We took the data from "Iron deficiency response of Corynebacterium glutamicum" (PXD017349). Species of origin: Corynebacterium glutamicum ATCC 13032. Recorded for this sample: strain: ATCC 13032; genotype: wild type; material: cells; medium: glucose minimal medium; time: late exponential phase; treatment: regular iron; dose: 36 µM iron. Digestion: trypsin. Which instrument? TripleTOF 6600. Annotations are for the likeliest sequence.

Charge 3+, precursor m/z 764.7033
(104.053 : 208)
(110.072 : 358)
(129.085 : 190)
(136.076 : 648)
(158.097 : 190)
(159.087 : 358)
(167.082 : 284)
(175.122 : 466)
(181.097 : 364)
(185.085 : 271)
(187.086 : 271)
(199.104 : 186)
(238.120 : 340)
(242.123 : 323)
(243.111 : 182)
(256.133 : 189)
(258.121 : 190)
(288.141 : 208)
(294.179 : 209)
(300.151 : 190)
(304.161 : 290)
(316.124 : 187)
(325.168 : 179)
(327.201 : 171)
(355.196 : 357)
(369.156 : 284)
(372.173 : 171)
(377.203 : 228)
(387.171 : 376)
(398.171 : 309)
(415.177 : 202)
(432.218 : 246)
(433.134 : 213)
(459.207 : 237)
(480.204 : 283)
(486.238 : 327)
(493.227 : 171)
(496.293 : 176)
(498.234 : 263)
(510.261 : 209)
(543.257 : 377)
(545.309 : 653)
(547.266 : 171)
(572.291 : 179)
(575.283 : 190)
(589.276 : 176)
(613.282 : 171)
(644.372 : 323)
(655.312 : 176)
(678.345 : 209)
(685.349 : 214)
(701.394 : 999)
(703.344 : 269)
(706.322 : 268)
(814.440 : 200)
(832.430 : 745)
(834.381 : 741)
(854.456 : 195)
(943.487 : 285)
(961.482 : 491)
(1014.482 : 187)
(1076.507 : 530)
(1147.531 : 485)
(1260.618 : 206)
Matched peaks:
ion	m/z
y2+	304.161
y3+	432.218
y4+	545.309
y5+	644.372
y6+	701.394
y7+	832.430
y8+	961.482
y9+	1076.507
y10+	1147.531
y11+	1260.618
b4+	387.171
b5+	486.238
b6+	543.257
b7+	706.322
b8+	834.381
y7-H2O+	814.440
b4-H2O+	369.156
b10-H2O+	1014.482
a3+	288.141
PSAV internal	355.196
PSAVGY internal	575.283
M immonium	104.053
Y immonium	136.076
Best candidate: MPSAVGYQPTLADEMGVLQER [99%]
Mods: none; Elemental formula: C98H158N26O33S2; Mass error: -2.0 ppm; Backbone bonds with an ion: 15 of 20; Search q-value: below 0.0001; Observed mass: 2291.088 Da; Order taken from the database: M1-A4, P9-T10, E20-R21